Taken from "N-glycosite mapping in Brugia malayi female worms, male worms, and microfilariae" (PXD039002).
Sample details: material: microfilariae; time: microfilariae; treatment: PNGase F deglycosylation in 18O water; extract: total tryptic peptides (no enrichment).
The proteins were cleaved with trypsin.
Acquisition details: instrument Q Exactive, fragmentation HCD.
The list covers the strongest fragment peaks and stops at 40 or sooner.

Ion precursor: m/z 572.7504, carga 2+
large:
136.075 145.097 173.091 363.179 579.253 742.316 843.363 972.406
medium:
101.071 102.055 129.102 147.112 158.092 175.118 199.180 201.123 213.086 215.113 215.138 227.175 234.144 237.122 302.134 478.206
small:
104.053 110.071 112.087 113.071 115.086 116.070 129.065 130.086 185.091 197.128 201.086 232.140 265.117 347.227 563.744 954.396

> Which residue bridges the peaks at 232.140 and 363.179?
The peaks are 131.039 apart, matching methionine (M) with residue mass 131.040.

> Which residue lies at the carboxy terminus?
Arginine, written R.

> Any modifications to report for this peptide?
None.

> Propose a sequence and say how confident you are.
TAETYTDMGR (near certain, 99%)

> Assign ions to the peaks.
m/z 102.055: immonium E
m/z 104.053: immonium M
m/z 112.087: immonium R-NH3
m/z 136.075: immonium Y
m/z 145.097: a2
m/z 158.092: y1-NH3
m/z 173.091: b2
m/z 175.118: y1
m/z 201.086: internal AE
m/z 215.113: y2-NH3
m/z 232.140: y2
m/z 237.122: internal TY-CO
m/z 265.117: internal TY
m/z 302.134: b3
m/z 363.179: y3
m/z 478.206: y4
m/z 563.744: precursor-H2O++
m/z 579.253: y5
m/z 742.316: y6
m/z 843.363: y7
m/z 954.396: y8-H2O
m/z 972.406: y8

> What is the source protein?
BMA-SNAP-1, isoform f (Bma-snap-1, A0A1P6BWA9), residues 105 to 114.

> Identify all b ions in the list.
b2 and b3.